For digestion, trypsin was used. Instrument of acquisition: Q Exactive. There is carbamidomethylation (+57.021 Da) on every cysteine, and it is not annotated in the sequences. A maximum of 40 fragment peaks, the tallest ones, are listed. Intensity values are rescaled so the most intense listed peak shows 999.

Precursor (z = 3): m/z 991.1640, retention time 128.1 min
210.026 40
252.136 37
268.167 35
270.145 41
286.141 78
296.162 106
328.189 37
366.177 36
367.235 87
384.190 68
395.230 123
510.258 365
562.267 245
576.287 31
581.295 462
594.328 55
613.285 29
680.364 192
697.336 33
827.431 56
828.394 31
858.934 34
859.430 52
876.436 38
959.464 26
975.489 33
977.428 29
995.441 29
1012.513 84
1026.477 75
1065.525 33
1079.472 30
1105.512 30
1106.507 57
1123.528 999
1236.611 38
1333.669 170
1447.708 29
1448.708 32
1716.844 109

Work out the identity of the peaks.
697.34 y5
1026.48 y8 +PTM
1123.53 y9 +P
562.27 y9 2+
1236.61 y10 +I
1333.67 y11 +P
1447.71 y12 +N
1716.84 y15 +PAT
858.93 y15 2+
296.16 b3 +(-17.03)-QAI
395.23 b4 +V
510.26 b5 +D
581.30 b6 +A
680.36 b7 +V
827.43 b8 +F
1012.51 b10 +QG
1105.51 y9-H2O
1106.51 y9-NH3
268.17 a3
367.24 a4
252.14 int ATP-H2O
270.15 int ATP
286.14 int VDA
328.19 int IVD
384.19 int PATN
594.33 int PATNPI
613.29 int PPTMW
859.43 y15 2+ isotope
1448.71 y12 isotope

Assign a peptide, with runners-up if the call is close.
(-17.03)-QAIVDAVFQGAATPATNPIPPTMWSYNK (99%)

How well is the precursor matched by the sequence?
+3.9 ppm, based on a calculated m/z of 991.1601.

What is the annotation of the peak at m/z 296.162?
That's b3 at m/z 296.162, in other words the first 3 residues (QAI), charge 1+.